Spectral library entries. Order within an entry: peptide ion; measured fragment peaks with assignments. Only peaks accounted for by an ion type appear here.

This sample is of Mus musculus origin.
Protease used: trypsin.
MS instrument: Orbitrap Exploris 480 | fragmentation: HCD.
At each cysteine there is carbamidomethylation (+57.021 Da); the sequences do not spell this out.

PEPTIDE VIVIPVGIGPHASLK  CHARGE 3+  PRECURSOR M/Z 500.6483
169.134 38 PV-CO internal
185.165 100 a(2)+
197.128 19 PV internal
201.124 20 y(4)-NH3++
213.160 66 b(2)+
254.150 15 PVG internal
312.228 19 b(3)+
367.235 10 IPVG internal
418.267 5 y(4)+
440.254 14 y(9)++
489.790 7 y(10)++
538.317 73 y(11)++
594.856 9 y(12)++
652.380 13 y(6)+
709.399 38 y(7)+
822.487 11 y(8)+
879.505 76 y(9)+
978.569 25 y(10)+
1075.625 41 y(11)+
Confidence: near certain